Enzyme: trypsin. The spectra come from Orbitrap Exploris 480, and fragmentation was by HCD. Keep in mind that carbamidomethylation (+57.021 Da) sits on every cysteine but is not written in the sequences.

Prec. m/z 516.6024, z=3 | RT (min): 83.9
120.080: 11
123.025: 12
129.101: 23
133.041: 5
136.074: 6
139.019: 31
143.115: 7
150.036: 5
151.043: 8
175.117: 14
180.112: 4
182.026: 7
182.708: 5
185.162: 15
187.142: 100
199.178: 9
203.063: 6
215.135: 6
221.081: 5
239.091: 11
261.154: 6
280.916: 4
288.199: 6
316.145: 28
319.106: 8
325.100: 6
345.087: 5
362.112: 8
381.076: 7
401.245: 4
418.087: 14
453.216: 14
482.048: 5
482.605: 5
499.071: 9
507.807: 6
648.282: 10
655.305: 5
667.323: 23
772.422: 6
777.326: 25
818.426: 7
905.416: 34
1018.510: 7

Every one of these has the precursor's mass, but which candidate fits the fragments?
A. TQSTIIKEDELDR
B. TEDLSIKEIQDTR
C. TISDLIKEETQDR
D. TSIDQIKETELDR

Choose C, TISDLIKEETQDR.

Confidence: near certain
Peak annotations: [(175.117, "y1"), (187.142, "a2"), (203.063, "internal-SD"), (215.135, "b2"), (316.145, "internal-ISD"), (453.216, "y7++"), (648.282, "y5"), (667.323, "y11++"), (777.326, "y6"), (905.416, "y7"), (1018.510, "y8")]